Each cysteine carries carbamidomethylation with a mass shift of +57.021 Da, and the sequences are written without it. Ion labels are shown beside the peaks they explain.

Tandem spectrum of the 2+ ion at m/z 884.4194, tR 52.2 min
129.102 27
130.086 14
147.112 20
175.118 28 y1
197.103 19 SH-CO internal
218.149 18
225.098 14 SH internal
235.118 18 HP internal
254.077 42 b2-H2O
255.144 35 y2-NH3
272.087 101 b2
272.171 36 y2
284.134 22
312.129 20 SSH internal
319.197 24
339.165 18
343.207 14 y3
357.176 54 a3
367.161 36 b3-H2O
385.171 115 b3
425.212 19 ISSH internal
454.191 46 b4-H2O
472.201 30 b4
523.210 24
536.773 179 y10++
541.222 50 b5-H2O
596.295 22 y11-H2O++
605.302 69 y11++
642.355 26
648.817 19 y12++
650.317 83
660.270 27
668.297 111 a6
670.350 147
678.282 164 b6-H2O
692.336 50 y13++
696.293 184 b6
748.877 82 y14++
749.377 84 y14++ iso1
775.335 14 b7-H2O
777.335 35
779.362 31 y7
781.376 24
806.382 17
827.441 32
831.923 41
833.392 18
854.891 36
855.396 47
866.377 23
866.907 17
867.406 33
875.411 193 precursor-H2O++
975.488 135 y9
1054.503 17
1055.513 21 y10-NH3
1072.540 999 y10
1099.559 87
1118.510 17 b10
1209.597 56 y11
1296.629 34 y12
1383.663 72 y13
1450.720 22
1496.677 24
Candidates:
1) (+42.01)-NDISSHPPVEGSYAPR (75%)
2) none of these (25%)

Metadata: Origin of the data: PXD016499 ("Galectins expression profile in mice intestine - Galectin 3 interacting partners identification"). The sample was prepared from Mus musculus. Experimental condition: strain: C57BL/6; material: jejunum enterocytes. The proteins underwent trypsin digestion. Fragmentation: HCD.